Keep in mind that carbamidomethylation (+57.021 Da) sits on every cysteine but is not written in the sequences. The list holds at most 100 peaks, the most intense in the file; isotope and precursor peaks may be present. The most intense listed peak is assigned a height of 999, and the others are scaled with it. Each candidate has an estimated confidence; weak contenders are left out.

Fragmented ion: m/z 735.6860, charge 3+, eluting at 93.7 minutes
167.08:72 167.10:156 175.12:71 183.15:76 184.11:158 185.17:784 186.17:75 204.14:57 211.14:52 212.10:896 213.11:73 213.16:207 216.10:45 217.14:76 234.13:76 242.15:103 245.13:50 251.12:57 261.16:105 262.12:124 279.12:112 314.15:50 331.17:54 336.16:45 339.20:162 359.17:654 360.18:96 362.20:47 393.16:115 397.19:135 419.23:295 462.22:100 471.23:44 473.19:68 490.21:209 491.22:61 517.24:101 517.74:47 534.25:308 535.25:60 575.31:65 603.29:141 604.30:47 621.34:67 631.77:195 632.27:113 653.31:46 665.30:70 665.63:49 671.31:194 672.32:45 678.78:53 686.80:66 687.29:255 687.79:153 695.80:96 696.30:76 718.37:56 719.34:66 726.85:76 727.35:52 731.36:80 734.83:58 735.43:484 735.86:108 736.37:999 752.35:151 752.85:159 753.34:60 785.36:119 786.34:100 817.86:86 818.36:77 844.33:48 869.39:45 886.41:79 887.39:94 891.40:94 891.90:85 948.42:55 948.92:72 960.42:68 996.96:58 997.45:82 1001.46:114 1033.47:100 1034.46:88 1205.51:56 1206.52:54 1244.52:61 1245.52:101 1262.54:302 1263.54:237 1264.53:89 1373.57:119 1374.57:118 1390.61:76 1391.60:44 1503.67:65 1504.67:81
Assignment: VIPNFMLQGGDFTNHN[Deamidated]GTGGK
Match probability: 99%
Molecular formula: C96H145N27O31S
Monoisotopic mass: 2204.0321 Da
Error: +1.9 ppm
Neutral mass: 2204.036 Da
Residues whose order the peaks leave open: V1-I2, G10-D11, G20-K21
Explained peaks:
ion	m/z
internal-IP-28	183.15
internal-PN-28	184.11
a2	185.17
a2 isotope	186.17
y2	204.14
internal-IP	211.14
internal-PN	212.10
internal-PN isotope	213.11
b2	213.16
internal-TN	216.10
internal-ML-28	217.14
internal-NF-28	234.13
internal-LQ	242.15
internal-ML	245.13
internal-FM-28	251.12
y3	261.16
internal-NF	262.12
internal-FM	279.12
y7^2+	336.16
internal-PNF	359.17
internal-PNF isotope	360.18
y4	362.20
internal-NFM	393.16
y5	419.23
internal-PNFM	490.21
internal-PNFM isotope	491.22
y10^2+	517.24
y10^2+ isotope	517.74
y6	534.25
y6 isotope	535.25
internal-PNFML	603.29
internal-PNFML isotope	604.30
y13^2+	631.77
y13^2+ isotope	632.27
y7-18	653.31
y7	671.31
y7 isotope	672.32
y14-18^2+	686.80
y14-17^2+	687.29
y14-17^2+ isotope	687.79
y14^2+	695.80
y14^2+ isotope	696.30
internal-PNFMLQ	731.36
y15^2+	752.35
y15^2+ isotope	752.85
y8	785.36
y16^2+	817.86
y16^2+ isotope	818.36
y9-17	869.39
y9	886.41
y17^2+	891.40
y17^2+ isotope	891.90
y18^2+	948.42
y18^2+ isotope	948.92
y19^2+	996.96
y19^2+ isotope	997.45
b19^2+	1001.46
y10	1033.47
y10 isotope	1034.46
y12	1205.51
y12 isotope	1206.52
y13-18	1244.52
y13-17	1245.52
y13	1262.54
y13 isotope	1263.54
y13 2nd isotope	1264.53
y14-17	1373.57
y14-17 isotope	1374.57
y14	1390.61
y14 isotope	1391.60
y15	1503.67
y15 isotope	1504.67

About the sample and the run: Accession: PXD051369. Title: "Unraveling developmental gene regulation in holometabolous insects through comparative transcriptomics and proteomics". The material is from Bombyx mori. The sample: material: whole animal; time: egg, freshly laid (white); stage: egg. For digestion, trypsin was used. These are HCD spectra acquired on Orbitrap Exploris 480.